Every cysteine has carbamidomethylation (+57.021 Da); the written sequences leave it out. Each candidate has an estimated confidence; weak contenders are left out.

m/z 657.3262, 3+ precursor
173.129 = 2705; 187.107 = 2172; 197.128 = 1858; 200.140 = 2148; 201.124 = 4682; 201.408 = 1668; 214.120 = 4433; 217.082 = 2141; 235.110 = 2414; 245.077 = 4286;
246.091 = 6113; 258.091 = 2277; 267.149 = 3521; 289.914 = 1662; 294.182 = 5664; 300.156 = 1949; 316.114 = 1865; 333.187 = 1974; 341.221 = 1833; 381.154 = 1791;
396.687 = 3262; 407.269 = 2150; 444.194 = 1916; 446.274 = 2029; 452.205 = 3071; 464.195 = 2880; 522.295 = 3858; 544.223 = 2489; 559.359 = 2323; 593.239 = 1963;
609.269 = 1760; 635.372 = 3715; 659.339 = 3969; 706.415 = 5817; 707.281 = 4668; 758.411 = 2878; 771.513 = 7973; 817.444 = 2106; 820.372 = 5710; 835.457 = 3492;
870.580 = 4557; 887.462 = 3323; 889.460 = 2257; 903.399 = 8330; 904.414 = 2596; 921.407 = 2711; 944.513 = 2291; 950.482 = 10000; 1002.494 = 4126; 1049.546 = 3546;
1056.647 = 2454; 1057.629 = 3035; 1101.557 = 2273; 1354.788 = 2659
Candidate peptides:
  YYHENLTVDEALDIFK: near certain
Mods: none
Precursor error: +5.0 ppm
Intensity explained: 42%
Bonds covered: 12 of 15
Measured neutral mass: 1968.957 Da
Residues the ladder does not order: Y1-H3, F15-K16
Peaks accounted for:
294.18 y2
407.27 y3
522.30 y4
635.37 y5
706.42 y6
835.46 y7
950.48 y8
1049.55 y9
464.20 b3
593.24 b4
707.28 b5
820.37 b6
921.41 b7
817.44 y7-H2O
903.40 b7-H2O
452.21 b7-H2O++
300.16 internal-ALD
316.11 internal-DEA
381.15 internal-HEN

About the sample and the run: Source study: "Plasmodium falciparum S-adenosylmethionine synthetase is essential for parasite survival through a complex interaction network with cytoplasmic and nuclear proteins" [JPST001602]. Sample conditions: organism: Plasmodium falciparum; strain: NF54; extract: streptavidin pull-down of biotinylated proteins; method: nanoLC-MS/MS Orbitrap Exploris 480 DDA positive mode. Proteins were digested with trypsin. Peptides were fragmented with HCD.